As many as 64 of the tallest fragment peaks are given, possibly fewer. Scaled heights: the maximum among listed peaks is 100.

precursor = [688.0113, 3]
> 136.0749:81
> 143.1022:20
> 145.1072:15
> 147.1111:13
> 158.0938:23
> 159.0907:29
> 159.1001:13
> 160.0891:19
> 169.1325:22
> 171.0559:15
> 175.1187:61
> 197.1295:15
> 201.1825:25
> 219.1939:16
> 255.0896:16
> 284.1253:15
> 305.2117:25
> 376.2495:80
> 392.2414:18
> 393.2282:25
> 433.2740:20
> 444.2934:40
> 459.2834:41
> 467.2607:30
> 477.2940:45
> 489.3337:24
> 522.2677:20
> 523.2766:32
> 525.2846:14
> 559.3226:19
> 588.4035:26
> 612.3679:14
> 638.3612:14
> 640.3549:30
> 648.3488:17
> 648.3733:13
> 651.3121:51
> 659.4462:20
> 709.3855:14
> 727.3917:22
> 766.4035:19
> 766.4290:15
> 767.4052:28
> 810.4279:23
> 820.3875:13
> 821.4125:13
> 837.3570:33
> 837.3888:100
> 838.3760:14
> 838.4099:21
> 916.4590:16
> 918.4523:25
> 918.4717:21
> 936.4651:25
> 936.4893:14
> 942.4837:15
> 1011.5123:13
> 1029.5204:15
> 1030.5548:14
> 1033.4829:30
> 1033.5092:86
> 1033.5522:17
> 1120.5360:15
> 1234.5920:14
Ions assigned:
ion	m/z
imm Y	136.07
y(1)-NH3+	158.09
imm W	159.09
internal-PV-CO	169.13
y(1)+	175.12
internal-PV	197.13
intact tag	305.21
b(1)+	376.25
y(3)+	393.23
b(2)-H2O+	459.28
b(2)+	477.29
y(4)+	522.27
a(3)+	612.37
b(3)+	640.35
y(5)+	651.31
b(4)-H2O+	709.39
b(4)+	727.39
b(5)-H2O+	810.43
y(6)+	837.39
y(7)-H2O+	918.45
y(7)+	936.47
b(6)+	942.48
b(7)-H2O+	1011.51
b(7)+	1029.52
y(8)+	1033.51
y(9)+	1120.54
y(10)+	1234.59
Sequence: (+304.21)-ATYSTNSPVWEEAFR
How sure: very strong
PTMs: an iTRAQ 8-plex tag on the N-terminus; Mass error: +0.5 ppm; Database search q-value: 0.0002; Protein match: Extended synaptotagmin-1 (Esyt1, Q3U7R1); Location: 506-520; Precursor neutral mass: 2061.012 Da; Order not shown by the fragments: A13-F14

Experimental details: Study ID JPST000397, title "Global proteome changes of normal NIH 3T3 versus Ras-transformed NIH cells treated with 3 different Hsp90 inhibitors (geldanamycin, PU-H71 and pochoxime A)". The material is from Mus musculus. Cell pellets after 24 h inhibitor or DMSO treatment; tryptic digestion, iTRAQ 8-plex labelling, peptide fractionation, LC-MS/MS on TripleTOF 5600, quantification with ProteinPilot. Recorded for this sample: material: cultured fibroblast cells; time: 24 h treatment; medium: DMEM with 10% fetal bovine serum; mixed in run: normal NIH-3T3 and Ras-transformed NIH-3T3 cells treated with vehicle (DMSO), geldanamycin, PU-H71 or pochoxime A. For digestion, trypsin was used. Mass spectrometer: TripleTOF 5600.